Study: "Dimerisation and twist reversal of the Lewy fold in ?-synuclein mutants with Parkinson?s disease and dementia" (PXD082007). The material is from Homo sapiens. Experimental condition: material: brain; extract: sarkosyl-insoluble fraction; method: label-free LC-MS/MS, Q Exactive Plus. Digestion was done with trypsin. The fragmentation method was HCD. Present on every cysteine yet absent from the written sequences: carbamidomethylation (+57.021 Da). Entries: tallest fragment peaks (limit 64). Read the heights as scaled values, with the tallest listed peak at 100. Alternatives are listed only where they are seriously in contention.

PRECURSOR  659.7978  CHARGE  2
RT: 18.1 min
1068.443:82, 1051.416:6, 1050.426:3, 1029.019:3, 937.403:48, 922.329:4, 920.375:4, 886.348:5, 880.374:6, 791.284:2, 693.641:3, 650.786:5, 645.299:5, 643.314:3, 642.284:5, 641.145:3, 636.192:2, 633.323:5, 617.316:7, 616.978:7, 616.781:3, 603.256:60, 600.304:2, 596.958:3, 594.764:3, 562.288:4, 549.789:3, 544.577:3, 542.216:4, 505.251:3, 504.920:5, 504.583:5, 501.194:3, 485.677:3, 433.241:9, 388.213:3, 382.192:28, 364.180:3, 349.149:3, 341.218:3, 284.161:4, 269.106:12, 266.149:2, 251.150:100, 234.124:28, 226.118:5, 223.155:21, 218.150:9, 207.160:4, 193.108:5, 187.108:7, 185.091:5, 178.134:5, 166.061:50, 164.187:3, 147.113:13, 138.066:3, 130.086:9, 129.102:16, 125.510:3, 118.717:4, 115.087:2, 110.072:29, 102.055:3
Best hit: IHMGSCAENTAK
ID confidence: 0.99
Not ruled out: none
PTMs: only the fixed ones
Molecular formula: C52H87N17O19S2
Theoretical neutral mass: 1317.5806 Da
Precursor mass error: +0.4 ppm
Matched intensity: 69%
Bond coverage: 9 of 11
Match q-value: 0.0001
Residues whose order the peaks leave open: S5-C6, N9-T10
Labelled peaks:
1068.443:82 y10, 1051.416:6 y10-NH3, 1050.426:3 y10-H2O, 1029.019:3 ?, 937.403:48 y9, 922.329:4 ?, 920.375:4 y9-NH3, 886.348:5 b8, 880.374:6 y8, 791.284:2 ?, 693.641:3 ?, 650.786:5 precursor-H2O 2+, 645.299:5 ?, 643.314:3 ?, 642.284:5 ?, 641.145:3 ?, 636.192:2 ?, 633.323:5 y6, 617.316:7 ?, 616.978:7 ?, 616.781:3 ?, 603.256:60 y11 2+, 600.304:2 ?, 596.958:3 ?, 594.764:3 ?, 562.288:4 y5, 549.789:3 ?, 544.577:3 ?, 542.216:4 b10-H2O 2+, 505.251:3 ?, 504.920:5 ?, 504.583:5 ?, 501.194:3 ?, 485.677:3 ?, 433.241:9 y4, 388.213:3 ?, 382.192:28 b3, 364.180:3 b3-H2O, 349.149:3 ?, 341.218:3 ?, 284.161:4 ?, 269.106:12 int HM, 266.149:2 ?, 251.150:100 b2, 234.124:28 ?, 226.118:5 ?, 223.155:21 a2, 218.150:9 y2, 207.160:4 ?, 193.108:5 ?, 187.108:7 ?, 185.091:5 ?, 178.134:5 ?, 166.061:50 ?, 164.187:3 ?, 147.113:13 y1, 138.066:3 ?, 130.086:9 y1-NH3, 129.102:16 y1-H2O, 125.510:3 ?, 118.717:4 ?, 115.087:2 ?, 110.072:29 imm. H, 102.055:3 imm. E